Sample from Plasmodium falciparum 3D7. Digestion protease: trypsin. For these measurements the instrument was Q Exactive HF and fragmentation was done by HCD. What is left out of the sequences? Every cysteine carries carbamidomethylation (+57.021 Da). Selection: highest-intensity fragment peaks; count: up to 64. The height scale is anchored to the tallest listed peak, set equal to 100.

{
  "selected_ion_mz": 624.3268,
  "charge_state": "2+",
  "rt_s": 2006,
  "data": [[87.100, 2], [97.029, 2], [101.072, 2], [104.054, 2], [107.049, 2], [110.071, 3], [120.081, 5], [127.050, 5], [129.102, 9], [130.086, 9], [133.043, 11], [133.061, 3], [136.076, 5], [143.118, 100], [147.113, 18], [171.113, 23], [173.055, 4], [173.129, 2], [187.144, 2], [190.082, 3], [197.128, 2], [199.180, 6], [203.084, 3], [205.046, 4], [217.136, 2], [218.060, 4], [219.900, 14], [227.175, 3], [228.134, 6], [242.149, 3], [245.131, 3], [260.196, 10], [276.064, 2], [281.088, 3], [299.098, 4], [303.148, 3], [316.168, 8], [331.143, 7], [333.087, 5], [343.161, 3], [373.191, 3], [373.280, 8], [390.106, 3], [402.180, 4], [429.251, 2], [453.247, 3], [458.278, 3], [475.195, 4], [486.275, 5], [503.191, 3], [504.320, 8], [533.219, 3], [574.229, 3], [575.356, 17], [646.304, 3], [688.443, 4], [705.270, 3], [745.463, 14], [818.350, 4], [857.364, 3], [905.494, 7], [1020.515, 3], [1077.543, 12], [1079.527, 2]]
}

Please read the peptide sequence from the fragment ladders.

Precursor (2+) at m/z 624.3268: neutral mass 1246.639 Da.

y-ion ladder, read starting at the C-terminus, from H2O plus a proton (19.018):
y1 147.113: +128.095 = K
y2 260.196: +113.083 = L/I
y3 373.280: +113.084 = L/I
y4 504.320: +131.040 = M
y5 575.356: +71.036 = A
y6 688.443: +113.087 = L/I
y7 745.463: +57.020 = G
y8 905.494: +160.031 = C(+57.02)
y9 1020.515: +115.021 = D
y10 1077.543: +57.028 = G
What is left from the last y ion to MH+: 170.10 = a gap that fits A + V, or G + L/I (order open)

b series (read from the N-terminus; start 1.007, a proton):
b2 171.113: +170.106 = a gap that fits A + V, or G + L/I (order open)
b3 228.134: +57.021 = G
b4 343.161: +115.027 = D
b5 503.191: +160.030 = C(+57.02)

Sequence with mass gaps: <gap 170.106>GDCGLAMLLK. L is written for L/I.

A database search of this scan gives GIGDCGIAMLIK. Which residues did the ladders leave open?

170.106: GI, 170.106 by calculation
Its calculated mass is 1246.641 Da, and the precursor gives 1246.639.

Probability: 0.99
Fragment annotation: 143.12 [a2], 171.11 [b2], 147.11 [y1], 575.36 [y5], 745.46 [y7], 1077.54 [y10], 133.04 [C(cam) immonium], 260.20 [y2], 130.09 [y1-17], 129.10 [y1-18], 373.28 [y3], 504.32 [y4], 316.17 [int. IAM], 331.14 [int. CGI], 905.49 [y8], 199.18 [int. LI-28], 228.13 [b3], 333.09 [int. GDC], 173.06 [int. GD], 688.44 [y6], 218.06 [int. CG], 402.18 [int. CGIA], 475.20 [a5], 203.08 [int. AM], 390.11 [int. GDCG], 373.19 [int. GIAM], 227.18 [int. LI], 503.19 [b5], 242.15 [int. GIA], 343.16 [b4], 1020.52 [y9], 453.25 [y8(2+)], 857.36 [b9-18], 245.13 [int. ML], 429.25 [int. IAML], 104.05 [M immonium], 276.06 [int. DC], 217.14 [int. ML-28]